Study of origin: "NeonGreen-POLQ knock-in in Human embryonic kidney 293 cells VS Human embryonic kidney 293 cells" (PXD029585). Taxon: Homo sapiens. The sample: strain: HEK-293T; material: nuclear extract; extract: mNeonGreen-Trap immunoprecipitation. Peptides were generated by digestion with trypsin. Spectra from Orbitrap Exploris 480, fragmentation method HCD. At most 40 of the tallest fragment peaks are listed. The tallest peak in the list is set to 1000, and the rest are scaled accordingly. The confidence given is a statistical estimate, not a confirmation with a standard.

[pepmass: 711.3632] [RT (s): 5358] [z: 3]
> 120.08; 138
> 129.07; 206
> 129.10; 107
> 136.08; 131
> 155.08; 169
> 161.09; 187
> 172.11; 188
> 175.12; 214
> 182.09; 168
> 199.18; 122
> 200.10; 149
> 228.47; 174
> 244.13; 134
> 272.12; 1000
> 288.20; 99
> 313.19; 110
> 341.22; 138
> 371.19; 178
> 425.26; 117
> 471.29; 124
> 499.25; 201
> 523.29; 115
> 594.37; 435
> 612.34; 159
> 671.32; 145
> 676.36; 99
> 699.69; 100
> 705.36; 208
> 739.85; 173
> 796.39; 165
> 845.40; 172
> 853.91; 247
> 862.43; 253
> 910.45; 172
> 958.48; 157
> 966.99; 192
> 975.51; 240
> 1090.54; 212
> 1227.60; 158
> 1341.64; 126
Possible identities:
#1 QALIDLHNHDLGENHHLR (0.99)
Molecular formula: C91H142N32O28
Calculated monoisotopic mass: 2131.0671 Da
Precursor mass error: +0.3 ppm
Share of listed intensity explained: 51%
Cleavages seen: 14 of 17
From protein: Polypyrimidine tract-binding protein 1 (PTBP1, P26599)
Position in protein: 532-549
Species: Homo sapiens
Measured neutral mass: 2131.068 Da
Peptide ends: one end was not made by the enzyme
Residues the ladder does not order: Q1-A2, G12-E13, N14-H15
Fragment annotation:
175.12	y1
288.20	y2
425.26	y3
676.36	y5
862.43	y7
975.51	y8
1090.54	y9
1227.60	y10
1341.64	y11
671.32	y11²⁺
739.85	y12²⁺
796.39	y13²⁺
853.91	y14²⁺
910.45	y15²⁺
966.99	y16²⁺
200.10	b2
313.19	b3
845.40	y7-NH3
958.48	y8-NH3
182.09	b2-H2O
523.29	b5-H2O
172.11	a2
705.36	precursor-H2O³⁺